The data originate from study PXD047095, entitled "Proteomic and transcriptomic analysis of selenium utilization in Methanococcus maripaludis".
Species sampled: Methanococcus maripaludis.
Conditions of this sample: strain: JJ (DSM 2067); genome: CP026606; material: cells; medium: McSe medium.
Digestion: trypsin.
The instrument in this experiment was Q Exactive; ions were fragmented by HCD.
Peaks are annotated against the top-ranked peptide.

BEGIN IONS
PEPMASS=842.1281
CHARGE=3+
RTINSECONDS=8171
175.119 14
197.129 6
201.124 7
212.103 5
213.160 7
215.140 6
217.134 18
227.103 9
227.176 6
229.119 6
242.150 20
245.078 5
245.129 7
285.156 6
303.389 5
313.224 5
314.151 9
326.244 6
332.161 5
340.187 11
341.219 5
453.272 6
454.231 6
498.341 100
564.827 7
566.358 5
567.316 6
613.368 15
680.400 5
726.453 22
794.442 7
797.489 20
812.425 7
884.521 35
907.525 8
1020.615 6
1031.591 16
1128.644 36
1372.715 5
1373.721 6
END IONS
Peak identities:
* 175.119 = y1
* 498.341 = y4
* 613.368 = y5
* 726.453 = y6
* 797.489 = y7
* 884.521 = y8
* 1031.591 = y9
* 1128.644 = y10
* 564.827 = y10^2
* 1372.715 = y12
* 242.150 = b3
* 341.219 = b4
* 794.442 = b8
* 907.525 = b9
* 1020.615 = b10
* 313.224 = a4
* 201.124 = internal LD-CO
* 212.103 = internal NP
* 217.134 = internal PF-CO
* 227.103 = internal PE
* 227.176 = internal IL
* 229.119 = internal LD
* 245.078 = internal DE
* 245.129 = internal PF
* 285.156 = internal AVN
* 314.151 = internal PFS-H2O
* 332.161 = internal PFS
* 340.187 = internal PEI
* 453.272 = internal PEIL
* 454.231 = internal NPEI
* 566.358 = internal PEILL
* 1373.721 = y12 iso1
Leading candidate: GLAVNPEILLMDEPFSALDPLIR isolated at M+1 - 99%
Formula: C115H187N27O34S; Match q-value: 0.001; Neutral mass: 2523.362 Da (M+1 peak)